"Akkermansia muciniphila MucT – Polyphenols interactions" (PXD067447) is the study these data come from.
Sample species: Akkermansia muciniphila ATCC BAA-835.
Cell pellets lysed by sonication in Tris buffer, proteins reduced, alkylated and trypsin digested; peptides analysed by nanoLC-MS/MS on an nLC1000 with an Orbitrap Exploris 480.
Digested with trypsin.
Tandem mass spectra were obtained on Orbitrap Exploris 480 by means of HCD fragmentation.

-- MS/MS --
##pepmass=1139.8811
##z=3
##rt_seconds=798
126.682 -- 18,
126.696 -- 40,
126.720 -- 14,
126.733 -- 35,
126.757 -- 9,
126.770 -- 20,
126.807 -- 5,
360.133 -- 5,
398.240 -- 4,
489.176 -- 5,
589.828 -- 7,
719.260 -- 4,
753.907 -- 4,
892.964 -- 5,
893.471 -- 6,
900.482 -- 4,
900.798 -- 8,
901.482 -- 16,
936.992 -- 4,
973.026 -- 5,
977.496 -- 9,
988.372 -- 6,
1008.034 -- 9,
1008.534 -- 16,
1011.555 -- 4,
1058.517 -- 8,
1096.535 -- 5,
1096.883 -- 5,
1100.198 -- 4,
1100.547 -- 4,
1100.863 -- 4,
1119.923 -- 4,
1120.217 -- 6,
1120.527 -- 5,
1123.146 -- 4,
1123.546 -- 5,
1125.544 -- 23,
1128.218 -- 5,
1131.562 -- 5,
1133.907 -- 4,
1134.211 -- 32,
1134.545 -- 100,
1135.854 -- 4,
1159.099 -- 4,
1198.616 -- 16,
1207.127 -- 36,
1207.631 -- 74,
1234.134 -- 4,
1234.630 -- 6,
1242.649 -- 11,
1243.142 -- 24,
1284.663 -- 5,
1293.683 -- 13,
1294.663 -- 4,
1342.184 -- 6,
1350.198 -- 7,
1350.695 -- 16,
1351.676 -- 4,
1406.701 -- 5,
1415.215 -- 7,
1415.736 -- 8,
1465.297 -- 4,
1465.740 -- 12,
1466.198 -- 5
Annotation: y7++ 398.240 | y12++ 589.828 | y18++ 901.482 | y19++ 936.992 | y21++ 1008.034 | y25++ 1207.127 | y26++ 1242.649 | y28++ 1350.198 | b3 360.133 | b4 489.176 | b6 719.260 | y18-NH3++ 892.964 | y25-NH3++ 1198.616 | y26-NH3++ 1234.134 | y27-NH3++ 1284.663 | b9-NH3 988.372 | precursor-NH3+++ 1134.211 | y18-NH3++ M+1 893.471 | y21++ M+1 1008.534 | precursor-NH3+++ M+1 1134.545 | y25++ M+1 1207.631 | y26-NH3++ M+1 1234.630 | y26++ M+1 1243.142 | y28++ M+1 1350.695
Peptide call: MNNETENTAPATEAAAPAQAQQPATGGRGPRGPR
Assignment confidence: good
Molecular formula: C138H225N49O51S
Precursor error: -0.7 ppm
Bonds covered: 10 of 33
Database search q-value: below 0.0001
From protein: Small ribosomal subunit protein uS5 (rpsE, A0A2N8I790)
Precursor neutral mass: 3416.621 Da